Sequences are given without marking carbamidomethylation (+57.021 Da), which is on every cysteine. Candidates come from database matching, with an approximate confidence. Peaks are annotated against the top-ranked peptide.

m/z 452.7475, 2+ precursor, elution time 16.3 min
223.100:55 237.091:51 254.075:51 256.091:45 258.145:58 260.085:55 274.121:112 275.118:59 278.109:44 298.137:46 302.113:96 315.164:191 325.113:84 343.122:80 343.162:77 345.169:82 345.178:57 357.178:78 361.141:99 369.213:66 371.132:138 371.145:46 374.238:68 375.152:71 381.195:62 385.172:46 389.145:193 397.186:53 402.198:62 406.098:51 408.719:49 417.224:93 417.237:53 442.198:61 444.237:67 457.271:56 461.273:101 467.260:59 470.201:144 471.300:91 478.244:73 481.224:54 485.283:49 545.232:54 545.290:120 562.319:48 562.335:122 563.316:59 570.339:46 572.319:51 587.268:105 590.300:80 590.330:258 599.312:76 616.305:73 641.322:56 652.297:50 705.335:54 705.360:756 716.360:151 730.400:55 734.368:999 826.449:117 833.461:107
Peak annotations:
  590.330 y5
  705.360 y6
  833.461 y7
  417.224 y7^2+
  315.164 b3
  572.319 y5-18
  408.719 y7-17^2+
  298.137 b3-17
  444.237 precursor-17^2+
  258.145 int. SVA
  371.132 int. DWS-18
  389.145 int. DWS
Proposed peptide: AKDWSVAK
Match confidence: 90%
Formula: C41H65N11O12
Calculated mass: 903.4814 Da
Mass error: -1.1 ppm
Share of listed intensity explained: 30%
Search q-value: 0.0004
Protein: Carboxypeptidase Q (CCNA_02627, A0A0H3CB13)
Residues: 66-73
Organism: Caulobacter vibrioides
Precursor neutral mass: 903.480 Da
Order not fixed by the main ion series: W4-K8

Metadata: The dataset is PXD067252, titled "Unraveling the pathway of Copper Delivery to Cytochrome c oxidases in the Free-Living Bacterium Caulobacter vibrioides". Taxon: Caulobacter vibrioides NA1000. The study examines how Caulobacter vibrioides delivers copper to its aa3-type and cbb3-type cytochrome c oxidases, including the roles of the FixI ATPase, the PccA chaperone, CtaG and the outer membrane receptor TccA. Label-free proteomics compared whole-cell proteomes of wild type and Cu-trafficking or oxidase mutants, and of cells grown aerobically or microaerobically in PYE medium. Experimental condition: strain: NA1000; material: whole cells. Enzymatic digestion was performed using trypsin. The instrument was timsTOF Pro.